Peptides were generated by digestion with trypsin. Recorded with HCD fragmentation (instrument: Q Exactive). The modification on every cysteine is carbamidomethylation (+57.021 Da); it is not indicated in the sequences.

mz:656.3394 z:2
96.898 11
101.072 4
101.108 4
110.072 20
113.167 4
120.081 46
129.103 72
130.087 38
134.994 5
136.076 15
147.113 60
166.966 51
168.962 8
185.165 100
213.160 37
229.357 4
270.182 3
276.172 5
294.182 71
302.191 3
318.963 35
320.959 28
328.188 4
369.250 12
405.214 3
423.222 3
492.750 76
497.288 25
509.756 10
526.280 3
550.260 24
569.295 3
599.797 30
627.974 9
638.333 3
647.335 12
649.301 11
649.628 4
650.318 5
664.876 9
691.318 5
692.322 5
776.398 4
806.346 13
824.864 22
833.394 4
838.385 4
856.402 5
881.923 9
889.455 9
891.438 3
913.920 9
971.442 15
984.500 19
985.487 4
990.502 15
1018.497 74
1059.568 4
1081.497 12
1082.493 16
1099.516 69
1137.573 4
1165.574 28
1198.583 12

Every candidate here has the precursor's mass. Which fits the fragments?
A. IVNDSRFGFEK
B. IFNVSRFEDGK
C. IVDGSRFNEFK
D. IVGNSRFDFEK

It's C: IVDGSRFNEFK. Totals of matched b and y ions: 10 for A, 4 for B, 15 for C and 10 for D.

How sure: 99%
Ions assigned: 101.108 = imm K; 120.081 = imm F; 129.103 = y1-H2O+; 130.087 = y1-NH3+; 147.113 = y1+; 185.165 = a2+; 213.160 = b2+; 276.172 = y2-H2O+; 294.182 = y2+; 328.188 = b3+; 405.214 = y3-H2O+; 423.222 = y3+; 492.750 = y8++; 509.756 = b9++; 550.260 = y9++; 599.797 = y10++; 647.335 = parent-H2O++; 889.455 = b8+; 984.500 = y8+; 990.502 = a9+; 1018.497 = b9+; 1081.497 = y9-H2O+; 1082.493 = y9-NH3+; 1099.516 = y9+; 1137.573 = a10+; 1165.574 = b10+; 1198.583 = y10+